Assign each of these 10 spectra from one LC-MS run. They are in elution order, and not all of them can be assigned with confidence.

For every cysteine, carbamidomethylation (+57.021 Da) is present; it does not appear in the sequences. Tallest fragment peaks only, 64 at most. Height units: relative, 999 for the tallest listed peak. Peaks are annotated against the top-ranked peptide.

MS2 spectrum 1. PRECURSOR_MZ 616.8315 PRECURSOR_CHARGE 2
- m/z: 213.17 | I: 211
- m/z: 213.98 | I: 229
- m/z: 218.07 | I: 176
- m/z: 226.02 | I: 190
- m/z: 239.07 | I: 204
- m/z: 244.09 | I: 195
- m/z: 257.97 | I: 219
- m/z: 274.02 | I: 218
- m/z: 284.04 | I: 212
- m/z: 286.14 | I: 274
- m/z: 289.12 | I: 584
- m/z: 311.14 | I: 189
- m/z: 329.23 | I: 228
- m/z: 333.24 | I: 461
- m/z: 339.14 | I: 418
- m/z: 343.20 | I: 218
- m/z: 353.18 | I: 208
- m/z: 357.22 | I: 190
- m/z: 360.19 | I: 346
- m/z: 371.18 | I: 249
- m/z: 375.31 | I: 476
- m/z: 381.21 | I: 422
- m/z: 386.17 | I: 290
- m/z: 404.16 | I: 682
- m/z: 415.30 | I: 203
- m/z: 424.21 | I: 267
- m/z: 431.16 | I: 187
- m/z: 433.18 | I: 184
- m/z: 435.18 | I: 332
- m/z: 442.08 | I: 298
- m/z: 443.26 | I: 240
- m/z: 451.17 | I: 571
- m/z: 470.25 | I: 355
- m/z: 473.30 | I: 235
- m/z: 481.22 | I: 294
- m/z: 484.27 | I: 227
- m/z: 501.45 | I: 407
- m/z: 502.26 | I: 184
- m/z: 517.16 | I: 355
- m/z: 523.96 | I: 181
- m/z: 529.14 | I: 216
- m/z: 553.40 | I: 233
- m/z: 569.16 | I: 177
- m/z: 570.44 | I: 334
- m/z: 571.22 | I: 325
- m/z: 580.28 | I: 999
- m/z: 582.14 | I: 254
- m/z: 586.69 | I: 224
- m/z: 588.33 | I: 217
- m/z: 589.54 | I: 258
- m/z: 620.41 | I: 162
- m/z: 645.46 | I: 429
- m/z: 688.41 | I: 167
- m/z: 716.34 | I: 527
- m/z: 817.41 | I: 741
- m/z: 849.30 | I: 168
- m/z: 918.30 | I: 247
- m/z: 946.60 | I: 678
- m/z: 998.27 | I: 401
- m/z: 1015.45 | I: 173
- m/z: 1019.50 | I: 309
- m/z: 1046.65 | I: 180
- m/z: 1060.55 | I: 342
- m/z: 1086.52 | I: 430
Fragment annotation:
* 817.41 = y9
* 289.12 = y3
* 716.34 = y8
* 1086.52 = b13
* 645.46 = y7
* 517.16 = b6
* 360.19 = y4
* 1060.55 = y12
* 484.27 = y6-H2O
* 343.20 = y4-NH3
* 588.33 = b7
* 244.09 = b3
* 226.02 = b3-H2O
* 431.16 = y5
* 502.26 = y6
* 218.07 = y2
* 1015.45 = b12
Sequence: TAAATTAE(me)AAAAAK
Certainty: 90%
Close rivals: none close

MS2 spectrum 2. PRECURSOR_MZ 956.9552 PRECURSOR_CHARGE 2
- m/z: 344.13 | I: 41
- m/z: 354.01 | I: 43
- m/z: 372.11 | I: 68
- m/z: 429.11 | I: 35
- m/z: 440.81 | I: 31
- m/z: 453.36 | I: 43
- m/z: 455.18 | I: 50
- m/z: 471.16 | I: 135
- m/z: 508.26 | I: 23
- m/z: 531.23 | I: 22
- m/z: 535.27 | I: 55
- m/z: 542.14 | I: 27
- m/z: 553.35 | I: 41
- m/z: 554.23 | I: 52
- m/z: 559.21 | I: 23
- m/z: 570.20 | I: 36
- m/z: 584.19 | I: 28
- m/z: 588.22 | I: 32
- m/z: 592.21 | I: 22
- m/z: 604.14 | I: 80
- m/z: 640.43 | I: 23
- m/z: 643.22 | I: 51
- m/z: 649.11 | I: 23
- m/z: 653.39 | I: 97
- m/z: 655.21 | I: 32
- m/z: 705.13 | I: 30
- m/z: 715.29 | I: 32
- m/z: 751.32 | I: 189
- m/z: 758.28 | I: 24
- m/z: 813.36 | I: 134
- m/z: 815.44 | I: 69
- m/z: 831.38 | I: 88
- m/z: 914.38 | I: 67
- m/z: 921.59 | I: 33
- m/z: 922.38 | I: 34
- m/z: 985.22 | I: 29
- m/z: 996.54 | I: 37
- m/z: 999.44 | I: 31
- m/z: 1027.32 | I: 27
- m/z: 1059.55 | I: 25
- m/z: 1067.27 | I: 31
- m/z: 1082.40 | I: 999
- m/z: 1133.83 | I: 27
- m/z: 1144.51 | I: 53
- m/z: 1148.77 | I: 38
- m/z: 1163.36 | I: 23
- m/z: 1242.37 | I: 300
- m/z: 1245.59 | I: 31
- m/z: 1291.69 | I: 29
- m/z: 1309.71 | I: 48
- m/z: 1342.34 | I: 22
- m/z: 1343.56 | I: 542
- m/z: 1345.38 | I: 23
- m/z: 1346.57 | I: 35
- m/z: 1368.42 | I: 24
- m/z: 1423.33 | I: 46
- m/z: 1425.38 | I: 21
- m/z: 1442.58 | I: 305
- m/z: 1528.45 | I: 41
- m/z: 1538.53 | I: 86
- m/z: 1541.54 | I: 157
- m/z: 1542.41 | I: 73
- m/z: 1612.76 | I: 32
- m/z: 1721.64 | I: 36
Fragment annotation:
* 1082.40 = y9
* 1343.56 = y11
* 1442.58 = y12
* 1242.37 = y10
* 751.32 = y6
* 1541.54 = y13
* 471.16 = b5
* 813.36 = b8-H2O
* 653.39 = b7-H2O
* 831.38 = b8
* 1538.53 = b14
* 604.14 = y5
* 1542.41 = y13 isotope
* 372.11 = b4
* 914.38 = y7
* 1144.51 = b11-H2O
* 643.22 = a7
* 1309.71 = b12
* 354.01 = b4-H2O
* 453.36 = b5-H2O
* 553.35 = b6-NH3
* 344.13 = a4
* 570.20 = b6
* 1721.64 = b16-NH3
* 1612.76 = y14
* 999.44 = b10
* 1291.69 = b12-H2O
* 985.22 = y8
Sequence: VSNAVVTCPAYFNDAQ(deam)R
Certainty: 85%
Close rivals: VSNAVVTCPAYFN(deam)DAQR (10%)

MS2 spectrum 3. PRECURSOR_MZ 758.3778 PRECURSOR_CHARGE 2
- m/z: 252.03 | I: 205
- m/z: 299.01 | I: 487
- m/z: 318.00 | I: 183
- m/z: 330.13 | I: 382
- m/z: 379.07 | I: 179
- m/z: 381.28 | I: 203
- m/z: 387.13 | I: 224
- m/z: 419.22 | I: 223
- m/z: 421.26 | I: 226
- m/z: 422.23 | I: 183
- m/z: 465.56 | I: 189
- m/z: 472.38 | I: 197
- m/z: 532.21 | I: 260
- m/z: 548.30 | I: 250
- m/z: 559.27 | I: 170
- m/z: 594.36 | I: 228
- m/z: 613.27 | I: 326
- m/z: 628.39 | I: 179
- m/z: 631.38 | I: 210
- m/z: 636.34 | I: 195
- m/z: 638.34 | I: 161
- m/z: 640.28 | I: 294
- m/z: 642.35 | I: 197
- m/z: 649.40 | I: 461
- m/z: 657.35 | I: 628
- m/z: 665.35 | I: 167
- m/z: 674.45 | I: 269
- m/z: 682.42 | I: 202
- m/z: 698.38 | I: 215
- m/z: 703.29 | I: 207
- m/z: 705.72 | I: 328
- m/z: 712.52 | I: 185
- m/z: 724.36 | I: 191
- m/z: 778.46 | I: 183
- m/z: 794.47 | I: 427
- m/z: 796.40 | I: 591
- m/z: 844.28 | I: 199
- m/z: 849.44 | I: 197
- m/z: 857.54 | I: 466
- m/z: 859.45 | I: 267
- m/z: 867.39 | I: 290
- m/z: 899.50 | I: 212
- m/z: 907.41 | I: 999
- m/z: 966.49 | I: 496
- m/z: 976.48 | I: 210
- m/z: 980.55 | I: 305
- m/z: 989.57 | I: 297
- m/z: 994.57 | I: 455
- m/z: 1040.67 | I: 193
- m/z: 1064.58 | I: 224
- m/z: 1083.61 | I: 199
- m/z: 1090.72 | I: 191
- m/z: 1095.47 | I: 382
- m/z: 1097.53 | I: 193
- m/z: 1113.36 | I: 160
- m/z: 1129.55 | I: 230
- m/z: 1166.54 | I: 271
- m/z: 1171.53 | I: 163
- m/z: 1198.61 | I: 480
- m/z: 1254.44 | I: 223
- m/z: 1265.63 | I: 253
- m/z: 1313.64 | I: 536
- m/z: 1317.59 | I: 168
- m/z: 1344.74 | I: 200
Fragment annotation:
* 657.35 = y11++
* 796.40 = y6
* 1313.64 = y11
* 966.49 = y8
* 1198.61 = b11
* 649.40 = y5 or b6
* 867.39 = y7 or b8
* 532.21 = b5-H2O
* 548.30 = y4
* 1129.55 = y9
* 387.13 = b4
* 419.22 = y3
* 631.38 = b6-H2O or y5-H2O
* 849.44 = b8-H2O or y7-H2O
* 1097.53 = b10
Sequence: TTPSYVAFTETE(me)R
Certainty: 85%
Close rivals: none close

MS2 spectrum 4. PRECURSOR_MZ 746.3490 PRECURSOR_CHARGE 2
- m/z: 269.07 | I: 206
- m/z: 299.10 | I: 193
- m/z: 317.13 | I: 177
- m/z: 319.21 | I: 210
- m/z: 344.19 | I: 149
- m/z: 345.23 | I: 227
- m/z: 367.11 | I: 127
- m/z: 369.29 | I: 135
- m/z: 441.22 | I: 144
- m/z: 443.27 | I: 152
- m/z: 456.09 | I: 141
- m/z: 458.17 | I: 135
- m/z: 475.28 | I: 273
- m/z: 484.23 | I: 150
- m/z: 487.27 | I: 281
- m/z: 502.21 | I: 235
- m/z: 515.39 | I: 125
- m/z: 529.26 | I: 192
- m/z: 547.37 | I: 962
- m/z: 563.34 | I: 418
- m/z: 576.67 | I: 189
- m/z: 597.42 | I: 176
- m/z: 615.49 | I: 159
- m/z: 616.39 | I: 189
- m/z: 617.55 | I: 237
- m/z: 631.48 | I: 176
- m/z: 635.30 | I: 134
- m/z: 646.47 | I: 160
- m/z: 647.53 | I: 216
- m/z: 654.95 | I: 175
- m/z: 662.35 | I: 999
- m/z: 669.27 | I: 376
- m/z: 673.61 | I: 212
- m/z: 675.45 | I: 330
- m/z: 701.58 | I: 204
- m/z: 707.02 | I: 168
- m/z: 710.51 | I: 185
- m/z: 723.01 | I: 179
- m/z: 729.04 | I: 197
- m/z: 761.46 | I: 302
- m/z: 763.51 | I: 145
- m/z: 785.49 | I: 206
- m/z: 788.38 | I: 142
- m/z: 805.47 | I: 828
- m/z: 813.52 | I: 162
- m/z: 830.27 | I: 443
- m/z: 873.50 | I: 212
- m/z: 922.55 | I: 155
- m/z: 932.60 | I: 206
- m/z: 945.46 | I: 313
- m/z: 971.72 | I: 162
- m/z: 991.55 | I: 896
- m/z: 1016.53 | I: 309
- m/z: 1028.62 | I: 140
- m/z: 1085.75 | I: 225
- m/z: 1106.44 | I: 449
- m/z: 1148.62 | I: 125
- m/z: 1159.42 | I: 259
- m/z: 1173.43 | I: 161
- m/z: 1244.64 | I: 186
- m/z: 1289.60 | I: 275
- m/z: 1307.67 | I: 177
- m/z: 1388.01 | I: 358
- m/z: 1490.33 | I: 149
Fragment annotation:
* 662.35 = y6
* 547.37 = y5
* 991.55 = y8
* 805.47 = y7
* 1106.44 = y9
* 830.27 = b7
* 669.27 = b6-H2O
* 945.46 = b8
* 1289.60 = y11-H2O
* 319.21 = y3
* 1244.64 = b11
* 1307.67 = y11
* 1173.43 = b10
* 484.23 = b5-NH3
* 788.38 = y7-NH3
* 369.29 = b4-NH3
Sequence: AISNDWE(me)DPMATK
Certainty: 90%
Close rivals: none close

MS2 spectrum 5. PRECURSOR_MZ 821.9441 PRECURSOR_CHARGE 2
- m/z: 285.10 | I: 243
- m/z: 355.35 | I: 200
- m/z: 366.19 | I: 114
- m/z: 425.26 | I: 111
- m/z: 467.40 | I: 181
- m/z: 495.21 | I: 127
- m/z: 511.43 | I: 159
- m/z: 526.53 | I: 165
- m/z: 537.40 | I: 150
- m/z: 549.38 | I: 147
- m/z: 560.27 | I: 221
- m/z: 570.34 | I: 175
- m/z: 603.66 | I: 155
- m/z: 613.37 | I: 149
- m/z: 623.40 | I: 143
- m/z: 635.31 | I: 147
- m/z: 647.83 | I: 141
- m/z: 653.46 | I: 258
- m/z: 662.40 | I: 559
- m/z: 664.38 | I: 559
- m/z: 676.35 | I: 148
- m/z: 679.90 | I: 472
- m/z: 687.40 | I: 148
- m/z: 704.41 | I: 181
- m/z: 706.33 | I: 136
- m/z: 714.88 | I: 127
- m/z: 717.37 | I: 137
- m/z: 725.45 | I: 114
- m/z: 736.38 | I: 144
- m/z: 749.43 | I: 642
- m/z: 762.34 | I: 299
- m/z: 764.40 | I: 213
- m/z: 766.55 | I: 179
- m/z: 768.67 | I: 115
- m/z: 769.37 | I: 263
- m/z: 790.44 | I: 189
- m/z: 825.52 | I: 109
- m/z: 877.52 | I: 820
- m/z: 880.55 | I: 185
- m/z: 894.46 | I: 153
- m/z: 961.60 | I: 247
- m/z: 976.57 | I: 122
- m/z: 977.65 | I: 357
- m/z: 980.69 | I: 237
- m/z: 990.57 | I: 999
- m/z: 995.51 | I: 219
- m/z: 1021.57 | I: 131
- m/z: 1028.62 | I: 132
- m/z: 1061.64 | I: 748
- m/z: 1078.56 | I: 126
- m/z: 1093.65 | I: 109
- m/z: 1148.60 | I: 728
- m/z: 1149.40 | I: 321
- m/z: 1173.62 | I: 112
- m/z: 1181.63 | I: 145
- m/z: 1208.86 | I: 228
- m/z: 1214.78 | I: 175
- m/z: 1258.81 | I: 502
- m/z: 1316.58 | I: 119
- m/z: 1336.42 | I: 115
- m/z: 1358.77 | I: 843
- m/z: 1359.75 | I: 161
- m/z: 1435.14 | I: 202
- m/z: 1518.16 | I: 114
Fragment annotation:
* 990.57 = y9
* 1358.77 = y13
* 877.52 = y8
* 1061.64 = y10
* 1148.60 = y11
* 749.43 = b8-NH3
* 664.38 = y6
* 679.90 = y13++
* 1149.40 = y11 isotope
* 653.46 = b7
* 961.60 = b10-H2O
* 285.10 = b3
* 880.55 = b9
* 467.40 = a5
* 766.55 = b8
* 1359.75 = y13 isotope
* 549.38 = y5
* 635.31 = b7-H2O
* 1181.63 = a12
* 736.38 = y14++
* 495.21 = b5
Sequence: GNLPISAINVN(deam)DSVTK
Certainty: 70%
Close rivals: GNLPISAIN(deam)VNDSVTK (10%)

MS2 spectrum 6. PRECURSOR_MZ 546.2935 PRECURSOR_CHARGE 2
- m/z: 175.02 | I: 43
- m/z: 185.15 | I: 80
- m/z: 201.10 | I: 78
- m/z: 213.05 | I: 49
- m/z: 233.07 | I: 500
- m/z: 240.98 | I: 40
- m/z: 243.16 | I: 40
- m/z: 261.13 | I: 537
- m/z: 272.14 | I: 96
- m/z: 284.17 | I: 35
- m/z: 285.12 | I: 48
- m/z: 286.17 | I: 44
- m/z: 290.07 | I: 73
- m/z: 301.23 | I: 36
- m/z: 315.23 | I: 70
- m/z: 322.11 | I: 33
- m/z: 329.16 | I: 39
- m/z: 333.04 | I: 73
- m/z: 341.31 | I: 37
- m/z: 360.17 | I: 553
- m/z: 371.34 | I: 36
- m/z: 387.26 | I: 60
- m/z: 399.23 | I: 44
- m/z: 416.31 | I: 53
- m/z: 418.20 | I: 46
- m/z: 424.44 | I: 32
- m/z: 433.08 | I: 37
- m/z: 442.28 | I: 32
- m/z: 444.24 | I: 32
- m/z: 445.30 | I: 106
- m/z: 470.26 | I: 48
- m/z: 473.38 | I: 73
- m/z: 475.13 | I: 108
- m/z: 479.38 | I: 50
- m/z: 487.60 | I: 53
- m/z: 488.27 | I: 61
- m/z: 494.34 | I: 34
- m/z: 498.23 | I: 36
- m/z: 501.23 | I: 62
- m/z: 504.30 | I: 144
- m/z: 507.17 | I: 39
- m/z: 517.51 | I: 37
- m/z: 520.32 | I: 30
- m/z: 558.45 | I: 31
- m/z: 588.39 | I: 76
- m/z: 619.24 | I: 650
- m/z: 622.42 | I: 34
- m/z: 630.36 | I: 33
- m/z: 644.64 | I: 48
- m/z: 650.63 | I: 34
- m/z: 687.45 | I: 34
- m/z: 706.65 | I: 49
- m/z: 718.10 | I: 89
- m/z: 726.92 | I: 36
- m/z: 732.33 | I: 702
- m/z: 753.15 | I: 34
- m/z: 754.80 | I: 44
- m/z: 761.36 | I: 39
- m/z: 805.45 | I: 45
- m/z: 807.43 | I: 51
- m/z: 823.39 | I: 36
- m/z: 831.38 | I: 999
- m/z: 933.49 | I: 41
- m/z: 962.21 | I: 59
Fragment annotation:
* 831.38 = y7
* 732.33 = y6
* 619.24 = y5
* 360.17 = b3
* 261.13 = b2
* 233.07 = a2
* 504.30 = y4
* 445.30 = a4
* 272.14 = y2-H2O
* 588.39 = b5
* 473.38 = b4
* 290.07 = y2
* 175.02 = y1
* 243.16 = b2-H2O
Sequence: FLVLDE(me)ADR
Certainty: 85%
Close rivals: none close

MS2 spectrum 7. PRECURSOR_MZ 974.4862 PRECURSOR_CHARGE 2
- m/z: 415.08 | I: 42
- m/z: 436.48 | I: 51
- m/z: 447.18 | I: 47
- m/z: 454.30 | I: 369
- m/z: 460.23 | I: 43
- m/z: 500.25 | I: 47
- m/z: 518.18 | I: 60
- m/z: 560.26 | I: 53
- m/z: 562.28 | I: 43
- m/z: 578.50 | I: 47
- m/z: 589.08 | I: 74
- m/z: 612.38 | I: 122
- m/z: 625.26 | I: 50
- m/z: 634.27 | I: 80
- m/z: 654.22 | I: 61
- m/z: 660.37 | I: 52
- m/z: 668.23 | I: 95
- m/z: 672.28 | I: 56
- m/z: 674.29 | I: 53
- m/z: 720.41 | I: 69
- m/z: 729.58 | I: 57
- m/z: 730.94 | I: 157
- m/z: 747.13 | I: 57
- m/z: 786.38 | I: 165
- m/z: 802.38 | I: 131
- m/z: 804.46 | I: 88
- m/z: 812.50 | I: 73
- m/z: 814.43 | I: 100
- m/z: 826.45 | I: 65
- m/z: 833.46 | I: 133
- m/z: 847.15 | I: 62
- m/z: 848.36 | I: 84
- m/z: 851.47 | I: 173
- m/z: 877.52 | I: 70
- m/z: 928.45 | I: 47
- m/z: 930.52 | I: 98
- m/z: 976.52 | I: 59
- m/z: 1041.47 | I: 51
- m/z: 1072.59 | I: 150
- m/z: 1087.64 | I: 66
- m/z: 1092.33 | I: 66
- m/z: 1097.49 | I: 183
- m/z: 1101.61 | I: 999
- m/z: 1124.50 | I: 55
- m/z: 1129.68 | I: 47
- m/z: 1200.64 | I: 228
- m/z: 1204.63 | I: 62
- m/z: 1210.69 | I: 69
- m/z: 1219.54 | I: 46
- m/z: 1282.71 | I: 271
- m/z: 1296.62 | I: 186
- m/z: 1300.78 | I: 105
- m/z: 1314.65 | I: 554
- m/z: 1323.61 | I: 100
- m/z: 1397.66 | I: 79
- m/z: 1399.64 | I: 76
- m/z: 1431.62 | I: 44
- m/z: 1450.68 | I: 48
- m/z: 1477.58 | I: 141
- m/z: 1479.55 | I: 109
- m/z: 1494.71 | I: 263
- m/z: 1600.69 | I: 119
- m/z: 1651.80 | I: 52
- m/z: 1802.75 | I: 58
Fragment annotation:
* 1101.61 = y11
* 1314.65 = y13
* 454.30 = y4
* 1494.71 = b15
* 1200.64 = y12
* 1296.62 = y13-H2O
* 786.38 = y8
* 1477.58 = b15-NH3
* 634.27 = b6
* 720.41 = a7
* 518.18 = b5-NH3
* 729.58 = y7
* 672.28 = y6
* 447.18 = b4-NH3
* 1219.54 = b12
Sequence: YGQDAVNVGDE(me)GGFAPPIK
Certainty: 35%
Close rivals: none close

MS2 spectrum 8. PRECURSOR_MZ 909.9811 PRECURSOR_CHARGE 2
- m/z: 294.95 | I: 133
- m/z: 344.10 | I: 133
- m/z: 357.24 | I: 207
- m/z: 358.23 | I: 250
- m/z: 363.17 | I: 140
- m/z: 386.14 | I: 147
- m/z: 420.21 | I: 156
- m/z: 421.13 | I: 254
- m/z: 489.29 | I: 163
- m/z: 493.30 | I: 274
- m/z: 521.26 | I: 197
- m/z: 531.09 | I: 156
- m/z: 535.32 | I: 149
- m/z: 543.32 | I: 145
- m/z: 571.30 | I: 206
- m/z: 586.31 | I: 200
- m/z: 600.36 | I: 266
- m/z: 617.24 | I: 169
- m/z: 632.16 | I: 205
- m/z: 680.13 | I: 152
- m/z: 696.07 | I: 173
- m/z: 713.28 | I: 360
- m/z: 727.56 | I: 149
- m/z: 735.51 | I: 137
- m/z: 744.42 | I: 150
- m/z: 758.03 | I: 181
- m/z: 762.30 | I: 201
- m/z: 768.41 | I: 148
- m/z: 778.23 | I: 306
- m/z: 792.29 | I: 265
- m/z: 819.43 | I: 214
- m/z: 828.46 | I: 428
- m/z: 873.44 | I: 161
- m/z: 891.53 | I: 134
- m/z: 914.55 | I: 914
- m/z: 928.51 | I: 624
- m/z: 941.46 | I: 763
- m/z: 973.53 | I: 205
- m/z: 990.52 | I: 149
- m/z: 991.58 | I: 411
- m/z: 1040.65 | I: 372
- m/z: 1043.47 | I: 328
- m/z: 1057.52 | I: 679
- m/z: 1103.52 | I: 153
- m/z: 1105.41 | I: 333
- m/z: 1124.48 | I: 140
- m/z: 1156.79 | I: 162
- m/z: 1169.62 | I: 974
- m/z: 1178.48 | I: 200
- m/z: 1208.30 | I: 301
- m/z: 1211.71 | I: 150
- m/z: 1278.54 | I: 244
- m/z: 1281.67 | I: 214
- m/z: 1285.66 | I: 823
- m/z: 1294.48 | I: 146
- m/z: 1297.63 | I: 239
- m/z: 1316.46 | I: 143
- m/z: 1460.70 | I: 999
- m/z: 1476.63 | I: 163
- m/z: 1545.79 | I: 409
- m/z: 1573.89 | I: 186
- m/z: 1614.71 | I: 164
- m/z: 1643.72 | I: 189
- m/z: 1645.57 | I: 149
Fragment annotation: no ion series assigned
Sequence: no confident match

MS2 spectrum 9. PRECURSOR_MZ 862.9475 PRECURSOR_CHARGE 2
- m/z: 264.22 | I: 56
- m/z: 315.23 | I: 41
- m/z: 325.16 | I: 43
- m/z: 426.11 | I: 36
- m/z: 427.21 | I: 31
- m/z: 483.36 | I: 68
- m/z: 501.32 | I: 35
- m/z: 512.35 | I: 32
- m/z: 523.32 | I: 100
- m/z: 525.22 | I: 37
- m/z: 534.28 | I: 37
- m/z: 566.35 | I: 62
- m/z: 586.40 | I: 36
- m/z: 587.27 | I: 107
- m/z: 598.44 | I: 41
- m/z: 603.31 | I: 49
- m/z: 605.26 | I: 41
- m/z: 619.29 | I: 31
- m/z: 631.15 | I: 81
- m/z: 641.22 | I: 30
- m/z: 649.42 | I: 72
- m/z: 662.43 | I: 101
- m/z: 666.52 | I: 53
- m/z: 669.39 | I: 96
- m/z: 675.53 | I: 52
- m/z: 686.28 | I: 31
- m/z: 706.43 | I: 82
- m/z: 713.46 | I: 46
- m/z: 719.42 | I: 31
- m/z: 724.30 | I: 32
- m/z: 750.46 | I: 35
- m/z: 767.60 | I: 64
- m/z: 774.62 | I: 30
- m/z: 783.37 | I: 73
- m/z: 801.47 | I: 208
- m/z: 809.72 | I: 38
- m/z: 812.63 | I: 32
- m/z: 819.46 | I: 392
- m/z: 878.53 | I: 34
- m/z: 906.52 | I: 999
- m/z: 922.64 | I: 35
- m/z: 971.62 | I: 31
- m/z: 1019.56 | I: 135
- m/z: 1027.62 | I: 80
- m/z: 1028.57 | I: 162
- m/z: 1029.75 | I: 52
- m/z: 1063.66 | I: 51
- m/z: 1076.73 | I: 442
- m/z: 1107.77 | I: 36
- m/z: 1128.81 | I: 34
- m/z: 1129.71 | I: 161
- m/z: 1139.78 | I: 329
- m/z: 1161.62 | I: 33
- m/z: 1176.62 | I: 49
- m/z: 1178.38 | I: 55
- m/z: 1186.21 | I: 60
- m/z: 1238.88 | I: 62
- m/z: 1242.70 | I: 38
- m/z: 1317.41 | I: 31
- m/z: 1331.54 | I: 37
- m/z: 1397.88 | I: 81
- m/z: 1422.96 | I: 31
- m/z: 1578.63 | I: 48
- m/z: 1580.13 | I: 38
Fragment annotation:
* 906.52 = y8
* 1076.73 = y10
* 819.46 = b8
* 801.47 = b8-H2O
* 1019.56 = y9
* 662.43 = y6
* 706.43 = b7
* 631.15 = b6-H2O
* 649.42 = b6
* 1063.66 = b10
* 1176.62 = b11
* 1578.63 = b15
Sequence: DFADSLGIPFLE(me)TSAK
Certainty: 35%
Close rivals: none close

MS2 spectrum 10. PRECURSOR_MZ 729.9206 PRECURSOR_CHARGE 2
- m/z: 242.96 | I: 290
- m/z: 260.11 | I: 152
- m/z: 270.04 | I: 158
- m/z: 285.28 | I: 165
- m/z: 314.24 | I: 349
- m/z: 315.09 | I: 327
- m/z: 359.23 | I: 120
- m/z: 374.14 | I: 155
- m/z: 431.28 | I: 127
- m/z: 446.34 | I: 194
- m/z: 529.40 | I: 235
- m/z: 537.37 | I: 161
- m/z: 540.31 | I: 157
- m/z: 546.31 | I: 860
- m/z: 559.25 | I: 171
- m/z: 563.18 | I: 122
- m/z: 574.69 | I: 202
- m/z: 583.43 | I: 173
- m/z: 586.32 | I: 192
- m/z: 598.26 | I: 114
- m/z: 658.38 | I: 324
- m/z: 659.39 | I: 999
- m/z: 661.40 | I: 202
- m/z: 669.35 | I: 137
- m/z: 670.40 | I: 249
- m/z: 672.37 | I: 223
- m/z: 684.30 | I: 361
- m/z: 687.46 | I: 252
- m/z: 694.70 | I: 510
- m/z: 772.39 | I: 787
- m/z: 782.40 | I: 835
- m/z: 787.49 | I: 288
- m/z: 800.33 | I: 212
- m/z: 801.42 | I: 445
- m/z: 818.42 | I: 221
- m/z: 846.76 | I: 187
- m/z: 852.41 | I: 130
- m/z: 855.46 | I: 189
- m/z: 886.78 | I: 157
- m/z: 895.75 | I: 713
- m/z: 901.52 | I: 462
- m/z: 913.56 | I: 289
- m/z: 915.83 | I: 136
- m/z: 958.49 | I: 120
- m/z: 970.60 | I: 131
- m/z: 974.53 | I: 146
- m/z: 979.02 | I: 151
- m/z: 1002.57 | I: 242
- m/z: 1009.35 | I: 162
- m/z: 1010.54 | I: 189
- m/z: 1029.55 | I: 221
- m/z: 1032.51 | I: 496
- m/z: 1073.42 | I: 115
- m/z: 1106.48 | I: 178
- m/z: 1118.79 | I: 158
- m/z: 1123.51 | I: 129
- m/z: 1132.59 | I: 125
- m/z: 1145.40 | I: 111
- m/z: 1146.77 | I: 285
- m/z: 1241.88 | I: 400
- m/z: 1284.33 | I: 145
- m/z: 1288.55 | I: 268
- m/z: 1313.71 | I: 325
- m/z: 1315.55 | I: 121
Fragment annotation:
* 659.39 = y6
* 546.31 = y5
* 782.40 = b7-H2O
* 772.39 = y7
* 1032.51 = y9
* 901.52 = y8
* 314.24 = b3
* 913.56 = b8
* 687.46 = b6
* 800.33 = b7
* 1010.54 = b9-H2O
* 540.31 = b5-H2O
* 669.35 = b6-H2O
* 431.28 = y4
Sequence: TVIIMELIN(deam)NVAK
Certainty: 85%
Close rivals: TVIIMELINN(deam)VAK (15%)

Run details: The sample derives from Leishmania donovani. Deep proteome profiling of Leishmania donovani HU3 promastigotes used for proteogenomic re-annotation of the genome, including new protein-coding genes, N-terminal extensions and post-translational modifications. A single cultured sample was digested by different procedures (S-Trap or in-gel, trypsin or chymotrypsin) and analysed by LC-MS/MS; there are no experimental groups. Experimental condition: strain: HU3; material: promastigote cells; time: mid-logarithmic growth phase; medium: RPMI with 10% fetal bovine serum and hemin. enzyme=trypsin. Recorded on LTQ Orbitrap Velos. Fragments were measured at unit resolution, so match them within 0.5 m/z.